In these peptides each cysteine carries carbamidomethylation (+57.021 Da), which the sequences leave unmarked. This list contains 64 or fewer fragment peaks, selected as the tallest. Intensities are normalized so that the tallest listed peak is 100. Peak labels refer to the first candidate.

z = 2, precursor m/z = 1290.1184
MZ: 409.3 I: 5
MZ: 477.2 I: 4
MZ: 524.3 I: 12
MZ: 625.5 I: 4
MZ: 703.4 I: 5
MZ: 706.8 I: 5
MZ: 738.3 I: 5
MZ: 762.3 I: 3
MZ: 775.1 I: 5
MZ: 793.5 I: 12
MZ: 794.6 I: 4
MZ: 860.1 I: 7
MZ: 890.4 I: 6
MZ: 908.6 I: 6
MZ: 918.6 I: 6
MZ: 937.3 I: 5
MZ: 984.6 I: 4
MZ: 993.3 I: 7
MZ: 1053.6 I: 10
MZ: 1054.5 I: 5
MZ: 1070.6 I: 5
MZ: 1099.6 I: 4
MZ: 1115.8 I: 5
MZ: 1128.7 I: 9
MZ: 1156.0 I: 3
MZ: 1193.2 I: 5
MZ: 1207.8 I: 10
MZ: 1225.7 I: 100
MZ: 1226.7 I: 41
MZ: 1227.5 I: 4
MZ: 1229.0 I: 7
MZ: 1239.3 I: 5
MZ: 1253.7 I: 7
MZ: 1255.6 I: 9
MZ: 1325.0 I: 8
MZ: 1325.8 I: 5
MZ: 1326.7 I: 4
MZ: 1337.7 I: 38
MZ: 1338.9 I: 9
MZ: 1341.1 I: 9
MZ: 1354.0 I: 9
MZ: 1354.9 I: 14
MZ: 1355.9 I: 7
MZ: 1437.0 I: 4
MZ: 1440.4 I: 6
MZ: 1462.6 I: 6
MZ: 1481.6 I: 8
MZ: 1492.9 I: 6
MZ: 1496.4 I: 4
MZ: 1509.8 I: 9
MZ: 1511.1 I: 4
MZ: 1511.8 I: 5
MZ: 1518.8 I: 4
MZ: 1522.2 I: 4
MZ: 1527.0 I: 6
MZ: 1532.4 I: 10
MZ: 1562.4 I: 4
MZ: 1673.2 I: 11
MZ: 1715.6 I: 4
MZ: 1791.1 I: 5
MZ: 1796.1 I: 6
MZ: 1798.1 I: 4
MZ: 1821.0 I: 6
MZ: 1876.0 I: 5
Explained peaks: {"409.3": "y3+", "524.3": "y4+", "793.5": "y7+", "908.6": "y8+", "1128.7": "y10+", "1225.7": "y11+", "1325.0": "y12+", "1509.8": "y14+", "1673.2": "y15+", "1070.6": "b8+", "1255.6": "b10+", "1354.9": "b11+", "1207.8": "y11-H2O+", "1492.9": "y14-NH3+", "1337.7": "b11-NH3+", "1099.6": "a9+", "1053.6": "b8-NH3+ or y9-H2O+", "794.6": "y7+ isotope", "1226.7": "y11+ isotope", "1325.8": "y12+ isotope", "1338.9": "b11-NH3+ isotope", "1355.9": "b11+ isotope"}
Suggested sequence: QQFVEQFYGQVPGYDVAVDFSR
Certainty: good
Also possible: none
Modified residues: none
Elemental formula: C119H167N29O36
Precursor mass error: +3.6 ppm
Share of listed intensity explained: 60%
Backbone bonds with an ion: 9 of 21
From protein: General secretion pathway protein D (gspD, Q1D9E0)

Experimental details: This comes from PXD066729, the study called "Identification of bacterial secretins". Experimental condition: organism: Myxococcus xanthus; strain: DK1622; material: cell envelope. Enzymatic digestion was performed using trypsin. Instrument and fragmentation method: LTQ Orbitrap Elite, CID. MS2 resolution: low (0.5 m/z tolerance).